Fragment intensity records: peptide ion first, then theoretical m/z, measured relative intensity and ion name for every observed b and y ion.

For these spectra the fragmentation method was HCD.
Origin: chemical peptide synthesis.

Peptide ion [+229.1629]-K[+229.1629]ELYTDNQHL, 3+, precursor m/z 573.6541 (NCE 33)
269.161|40 <y2>
294.218|2 <b1++>
358.739|8 <b2++>
397.219|1 <y3>
415.281|8 <b3++>
496.813|15 <b4++>
511.262|5 <y4>
547.337|11 <b5++>
604.850|55 <b6++>
661.871|44 <b7++>
725.901|100 <b8++>
794.430|1 <b9++>
890.400|1 <y7>
1322.736|2 <b7>

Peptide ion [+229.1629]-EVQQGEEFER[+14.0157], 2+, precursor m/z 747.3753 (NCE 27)
189.135|100 <y1>
359.213|68 <b1>
458.281|47 <b2>
465.246|54 <y3>
586.340|36 <b3>
594.288|46 <y4>
714.398|33 <b4>
780.352|33 <y6>
900.462|51 <b6>
908.411|20 <y7>
1029.505|59 <b7>
1036.469|27 <y8>
1135.538|41 <y9>
1176.573|23 <b8>
1305.616|85 <b9>

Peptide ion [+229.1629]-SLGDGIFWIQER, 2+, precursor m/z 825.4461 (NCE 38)
175.119|90 <y1>
304.162|14 <y2>
317.202|73 <b1>
430.286|23 <b2>
432.220|11 <y3>
487.308|14 <b3>
545.304|12 <y4>
602.335|91 <b4>
659.356|53 <b5>
731.383|17 <y5>
772.440|67 <b6>
878.452|13 <y6>
919.509|73 <b7>
1048.557|100 <y8>
1105.588|17 <b8>
1163.584|8 <y9>
1218.672|10 <b9>
1220.606|20 <y10>
1333.690|13 <y11>
1475.773|13 <b11>

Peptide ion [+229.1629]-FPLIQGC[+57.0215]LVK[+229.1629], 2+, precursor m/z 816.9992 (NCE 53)
376.276|49 <y1>
377.239|100 <b1>
474.291|27 <b2>
475.344|15 <y2>
587.375|21 <b3>
588.428|3 <y3>
700.460|4 <b4>
748.459|2 <y4>
805.480|3 <y5>
828.518|1 <b5>
885.540|1 <b6>

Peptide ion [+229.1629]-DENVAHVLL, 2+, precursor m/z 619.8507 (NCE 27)
245.186|1 <y2>
448.227|100 <b6++>
481.313|3 <y4>
497.761|90 <b7++>
554.303|41 <b8++>
588.283|1 <b3>
687.351|3 <b4>
758.388|14 <b5>
895.447|3 <b6>

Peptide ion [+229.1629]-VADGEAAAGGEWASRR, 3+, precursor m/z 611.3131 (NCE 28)
175.119|22 <y1>
329.239|15 <b1>
338.188|45 <y5++>
431.220|7 <y7++>
459.731|9 <y8++>
495.249|7 <y9++>
515.303|47 <b3>
566.286|64 <y11++>
659.318|100 <y13++>
701.367|40 <b5>
716.832|11 <y14++>
752.350|31 <y15++>
772.404|24 <b6>
829.410|35 <b15++>
843.441|13 <b7>
1157.564|13 <b11>

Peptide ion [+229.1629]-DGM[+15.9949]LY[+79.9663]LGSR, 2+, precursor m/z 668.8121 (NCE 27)
175.119|43 <y1>
262.151|21 <y2>
319.172|15 <y3>
345.197|100 <b1>
402.219|8 <b2>
432.257|10 <y4>
549.254|8 <b3>
662.338|10 <b4>
675.286|11 <y5>
788.370|6 <y6>
905.368|11 <b5>
935.406|4 <y7>
992.427|41 <y8>
1018.452|13 <b6>
1075.473|11 <b7>
1162.505|7 <b8>

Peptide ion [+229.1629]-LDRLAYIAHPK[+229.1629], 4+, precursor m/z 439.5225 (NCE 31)
237.168|80 <y2++>
305.697|4 <y3++>
307.695|3 <b3++>
376.276|31 <y1>
399.755|2 <b5++>
428.254|6 <b9+++>
433.270|3 <y9+++>
458.281|4 <b2>
473.328|82 <y2>
479.290|2 <y6++>
481.287|13 <b6++>
514.808|1 <y7++>
537.829|32 <b7++>
573.348|100 <b8++>
641.877|14 <b9++>
961.567|1 <b6>
1074.651|1 <b7>
1145.688|5 <b8>

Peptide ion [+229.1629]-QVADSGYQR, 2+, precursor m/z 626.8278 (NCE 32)
175.119|29 <y1>
303.178|4 <y2>
358.229|26 <b1>
457.297|13 <b2>
523.262|4 <y4>
528.334|10 <b3>
610.294|100 <y5>
643.361|84 <b4>
725.321|7 <y6>
730.393|8 <b5>
787.415|35 <b6>
796.358|18 <y7>
895.427|28 <y8>
950.478|24 <b7>